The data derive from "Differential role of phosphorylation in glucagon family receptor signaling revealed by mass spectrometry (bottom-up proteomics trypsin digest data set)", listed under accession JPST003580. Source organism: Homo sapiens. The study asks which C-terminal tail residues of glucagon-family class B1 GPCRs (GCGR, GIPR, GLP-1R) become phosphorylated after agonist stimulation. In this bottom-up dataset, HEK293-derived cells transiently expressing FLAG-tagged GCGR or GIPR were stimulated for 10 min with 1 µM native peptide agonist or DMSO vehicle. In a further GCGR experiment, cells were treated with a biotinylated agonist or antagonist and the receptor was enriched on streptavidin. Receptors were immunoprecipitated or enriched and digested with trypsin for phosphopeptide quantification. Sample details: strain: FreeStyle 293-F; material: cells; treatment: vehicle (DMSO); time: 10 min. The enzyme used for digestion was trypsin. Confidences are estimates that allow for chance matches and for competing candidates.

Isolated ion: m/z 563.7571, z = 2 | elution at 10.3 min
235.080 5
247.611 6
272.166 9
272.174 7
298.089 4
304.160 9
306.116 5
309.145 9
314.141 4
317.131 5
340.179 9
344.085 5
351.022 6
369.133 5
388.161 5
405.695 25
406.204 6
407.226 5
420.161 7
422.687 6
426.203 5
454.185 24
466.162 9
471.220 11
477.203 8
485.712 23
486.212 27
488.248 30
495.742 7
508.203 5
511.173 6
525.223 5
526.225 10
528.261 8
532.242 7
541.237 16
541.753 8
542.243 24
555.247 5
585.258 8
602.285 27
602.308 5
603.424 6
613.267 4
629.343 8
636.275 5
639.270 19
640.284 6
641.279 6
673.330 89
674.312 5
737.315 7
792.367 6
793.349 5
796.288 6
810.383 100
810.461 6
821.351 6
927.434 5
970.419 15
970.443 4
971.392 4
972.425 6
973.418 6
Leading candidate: [+57.0215]-VC[+57.0215]HANPSER (90%)
Formula: C44H71N17O16S
Calculated mass: 1125.4985 Da
Error: +1.0 ppm
Explained intensity: 60%
Cleavages seen: 6 of 8
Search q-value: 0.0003
Protein: Coatomer subunit beta (COPB1, P53618)
Residues: 234-242
Order not shown by the fragments: P6-S7, E8-R9
Peak identities:
304.160 y2
488.248 y4
602.285 y5
673.330 y6
810.383 y7
405.695 y7²⁺
970.419 y8
485.712 y8²⁺
317.131 b2
454.185 b3
525.223 b4
639.270 b5
471.220 y4-NH3
585.258 y5-NH3
792.367 y7-H2O
793.349 y7-NH3
477.203 y8-NH3²⁺
555.247 precursor-NH3²⁺
369.133 internal-C[+57.0215]HA
486.212 y8²⁺+i